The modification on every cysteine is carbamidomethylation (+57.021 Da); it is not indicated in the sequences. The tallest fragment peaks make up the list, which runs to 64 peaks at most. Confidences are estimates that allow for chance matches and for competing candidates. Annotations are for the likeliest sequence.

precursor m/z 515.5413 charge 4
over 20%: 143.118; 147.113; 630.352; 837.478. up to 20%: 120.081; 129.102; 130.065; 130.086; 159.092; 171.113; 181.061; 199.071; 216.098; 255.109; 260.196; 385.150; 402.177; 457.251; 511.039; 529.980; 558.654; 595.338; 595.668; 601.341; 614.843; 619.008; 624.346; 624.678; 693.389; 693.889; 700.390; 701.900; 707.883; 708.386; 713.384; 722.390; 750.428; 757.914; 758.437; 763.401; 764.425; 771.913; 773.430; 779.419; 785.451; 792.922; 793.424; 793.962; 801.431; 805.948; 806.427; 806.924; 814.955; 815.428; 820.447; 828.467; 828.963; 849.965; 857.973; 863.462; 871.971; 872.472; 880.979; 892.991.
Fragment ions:
m/z 147.113: y1 +K
m/z 260.196: y2 +L
m/z 701.900: y11^2
m/z 758.437: y12^2 +L
m/z 793.962: y13^2 +A
m/z 837.478: y14^2 +S
m/z 558.654: y14^3
m/z 601.341: y15^3 +Q
m/z 630.352: y16^3 +S
m/z 171.113: b2 +GI
m/z 708.386: b13^2
m/z 129.102: y1-H2O
m/z 130.086: y1-NH3
m/z 693.389: y11-NH3^2
m/z 785.451: y13-NH3^2
m/z 828.467: y14-H2O^2
m/z 828.963: y14-NH3^2
m/z 892.991: y15-NH3^2
m/z 143.118: a2
m/z 511.039: precursor-H2O^4
m/z 216.098: internal SQ
m/z 159.092: Imm-W
m/z 693.889: y11-NH3^2 M+1
Peptide matches:
  GISQSALPYRRSVPTWLK (confidence 0.85)
  GLSQSALPYRRSVPTWLK (confidence 0.15)
The I/L forms fit the peaks equally well.
Mods: none
Explained intensity: 61%
Bond coverage: 9 of 17
Protein: Small ribosomal subunit protein uS15 (LOC113500060, A0A7E5W784)
Protein's organism: Trichoplusia ni
Precursor neutral mass: 2058.136 Da

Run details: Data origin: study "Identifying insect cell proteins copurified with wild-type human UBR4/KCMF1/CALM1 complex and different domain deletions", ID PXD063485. The sample analysed here came from Trichoplusia ni. The sample: strain: High Five cells; material: purified recombinant human UBR4/KCMF1/CALM1 complex with copurified insect proteins; extract: HisTrap affinity and size-exclusion purification. Cleaved with trypsin. The peptide ions were fragmented by HCD; the mass spectrometer was Orbitrap Exploris 480.